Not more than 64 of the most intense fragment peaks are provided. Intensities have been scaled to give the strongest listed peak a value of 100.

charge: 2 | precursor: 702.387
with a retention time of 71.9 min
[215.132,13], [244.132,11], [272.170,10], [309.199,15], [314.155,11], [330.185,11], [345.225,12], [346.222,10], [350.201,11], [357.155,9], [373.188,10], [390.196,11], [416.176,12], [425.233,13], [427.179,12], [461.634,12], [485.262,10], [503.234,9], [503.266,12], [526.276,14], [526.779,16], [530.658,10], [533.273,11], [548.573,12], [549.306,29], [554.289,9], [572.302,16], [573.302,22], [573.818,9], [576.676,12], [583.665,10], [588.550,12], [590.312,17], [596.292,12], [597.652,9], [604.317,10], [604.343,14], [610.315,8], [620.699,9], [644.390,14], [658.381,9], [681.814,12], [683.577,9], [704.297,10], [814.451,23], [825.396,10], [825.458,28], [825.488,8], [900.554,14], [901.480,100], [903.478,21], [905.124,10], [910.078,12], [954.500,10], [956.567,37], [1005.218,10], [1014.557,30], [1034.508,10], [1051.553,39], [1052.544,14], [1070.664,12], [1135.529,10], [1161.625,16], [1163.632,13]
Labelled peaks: y3 +LGR at 345.225 | y5 +C(+57.02)V at 604.317 | y7 +IP at 814.451 | y8 +S at 901.480 | y9 +L at 1014.557 | y10 +F at 1161.625 | b3 +ELF at 390.196 | b5 +LS at 590.312 | b4-H2O at 485.262 | b5-H2O at 572.302 | internal-PC(+57.02)V at 357.155 | internal-C(+57.02)VL at 373.188
Rank 1: ELFLSIPC(+57.02)VLGR (confidence 50%); alternatively EIFLSIPC(+57.02)VLGR (confidence 50%)

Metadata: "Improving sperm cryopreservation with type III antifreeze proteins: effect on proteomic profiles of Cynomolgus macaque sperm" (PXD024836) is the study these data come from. Sample conditions: organism: Macaca fascicularis; material: sperm. Protein cleavage by trypsin. Measured on timsTOF Pro.